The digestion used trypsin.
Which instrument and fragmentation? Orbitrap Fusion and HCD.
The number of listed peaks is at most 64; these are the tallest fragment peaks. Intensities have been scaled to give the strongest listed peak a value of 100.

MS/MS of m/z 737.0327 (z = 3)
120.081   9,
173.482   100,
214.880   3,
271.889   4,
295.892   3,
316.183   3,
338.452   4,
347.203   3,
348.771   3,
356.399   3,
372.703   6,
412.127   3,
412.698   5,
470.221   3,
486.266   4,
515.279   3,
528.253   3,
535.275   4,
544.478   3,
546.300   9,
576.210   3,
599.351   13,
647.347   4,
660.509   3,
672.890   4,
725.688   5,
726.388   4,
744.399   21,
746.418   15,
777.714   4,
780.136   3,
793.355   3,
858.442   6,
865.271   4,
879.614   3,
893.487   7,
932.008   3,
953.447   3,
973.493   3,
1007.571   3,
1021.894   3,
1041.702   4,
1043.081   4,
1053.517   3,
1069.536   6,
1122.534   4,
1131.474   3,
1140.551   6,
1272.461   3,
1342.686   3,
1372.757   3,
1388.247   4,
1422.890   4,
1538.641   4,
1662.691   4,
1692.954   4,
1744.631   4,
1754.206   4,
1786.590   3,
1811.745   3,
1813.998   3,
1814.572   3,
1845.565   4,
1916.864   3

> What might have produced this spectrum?
RTDIIFFC[+57.0215]SPNNPTGAAATR
Probability: 0.99

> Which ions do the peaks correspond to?
120.081	imm(F)
347.203	y3
372.703	y8(2+)
486.266	b4
535.275	y11(2+)
546.300	y6
599.351	b5
647.347	y7
726.388	y8-18
744.399	y8
746.418	b6
858.442	y9
893.487	b7
1053.517	b8
1069.536	y11
1122.534	b9-18
1140.551	b9

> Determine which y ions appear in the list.
y3, y6, y7, y8, y9 and y11.